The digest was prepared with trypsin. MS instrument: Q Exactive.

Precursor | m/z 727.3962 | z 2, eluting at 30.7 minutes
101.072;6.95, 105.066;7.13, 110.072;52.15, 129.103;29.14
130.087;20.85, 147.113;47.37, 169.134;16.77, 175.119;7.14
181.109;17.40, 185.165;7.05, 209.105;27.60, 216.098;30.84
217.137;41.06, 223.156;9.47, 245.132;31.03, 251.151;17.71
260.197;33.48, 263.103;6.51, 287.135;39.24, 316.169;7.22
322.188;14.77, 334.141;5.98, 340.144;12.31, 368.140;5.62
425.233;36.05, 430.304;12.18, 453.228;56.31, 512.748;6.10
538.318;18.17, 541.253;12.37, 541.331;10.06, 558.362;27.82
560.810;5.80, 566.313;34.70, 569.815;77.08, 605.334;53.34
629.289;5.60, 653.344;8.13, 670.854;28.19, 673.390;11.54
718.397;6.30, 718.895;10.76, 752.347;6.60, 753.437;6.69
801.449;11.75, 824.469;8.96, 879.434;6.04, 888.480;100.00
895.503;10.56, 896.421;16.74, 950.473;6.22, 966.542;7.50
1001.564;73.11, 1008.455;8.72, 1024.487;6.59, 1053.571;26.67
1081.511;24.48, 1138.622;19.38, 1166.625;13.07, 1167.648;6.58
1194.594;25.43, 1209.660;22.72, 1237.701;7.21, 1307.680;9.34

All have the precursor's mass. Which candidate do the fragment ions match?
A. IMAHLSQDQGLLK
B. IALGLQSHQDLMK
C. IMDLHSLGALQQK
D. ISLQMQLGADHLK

A, IMAHLSQDQGLLK. b and y ions matched: 23 for A, 3 for B, 6 for C and 6 for D.

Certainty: 99%
Fragment ions: y8 888.480 | y10++ 569.815 | y9 1001.564 | b4 453.228 | y11++ 605.334 | imm. H 110.072 | y1 147.113 | a2 217.137 | a4 425.233 | b5 566.313 | y2 260.197 | b2 245.132 | int. SQ 216.098 | y1-H2O 129.103 | y12++ 670.854 | y5 558.362 | int. AH 209.105 | b11 1194.594 | b10 1081.511 | y11 1209.660 | y1-NH3 130.087 | y10 1138.622 | a5 538.318 | int. HL 251.151 | int. AH-CO 181.109 | int. AHL 322.188 | int. MAH 340.144 | y4 430.304 | y7 801.449 | y6 673.390 | parent-H2O++ M+1 718.895 | y5-NH3 541.331 | int. HL-CO 223.156 | b12 1307.680 | b6 653.344 | b3 316.169 | imm. Q 101.072 | b9 1024.487 | parent-H2O++ 718.397 | b9++ 512.748 | y10-H2O++ 560.810